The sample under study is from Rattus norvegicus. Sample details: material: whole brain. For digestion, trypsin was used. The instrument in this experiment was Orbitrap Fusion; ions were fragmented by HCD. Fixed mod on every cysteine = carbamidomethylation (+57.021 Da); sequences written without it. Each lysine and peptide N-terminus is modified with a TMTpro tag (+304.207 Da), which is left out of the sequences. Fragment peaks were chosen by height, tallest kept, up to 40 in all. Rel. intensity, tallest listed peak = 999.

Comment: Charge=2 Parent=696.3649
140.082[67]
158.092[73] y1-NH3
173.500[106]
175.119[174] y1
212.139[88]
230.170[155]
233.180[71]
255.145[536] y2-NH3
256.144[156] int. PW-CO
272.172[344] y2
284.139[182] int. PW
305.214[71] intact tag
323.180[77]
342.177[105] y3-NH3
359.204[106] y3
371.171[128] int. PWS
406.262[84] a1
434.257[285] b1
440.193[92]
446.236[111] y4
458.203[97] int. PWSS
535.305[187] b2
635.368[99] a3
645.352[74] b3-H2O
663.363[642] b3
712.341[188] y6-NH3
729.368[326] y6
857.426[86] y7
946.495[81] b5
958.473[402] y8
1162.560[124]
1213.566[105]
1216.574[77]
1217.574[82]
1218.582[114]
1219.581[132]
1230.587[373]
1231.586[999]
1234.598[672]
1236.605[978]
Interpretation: ETQPWSSPR (almost certain, 99%)
Chemical formula: C55[13C]7H95N15[15N]2O19
Mass error: -0.9 ppm
Matched intensity: 51%
Bonds covered: 7 of 8
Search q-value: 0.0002
Protein match: Neurofibromin (Nf1, P97526)
Protein positions: 2471-2479
Precursor neutral mass: 1390.715 Da
Order not fixed by the main ion series: P4-W5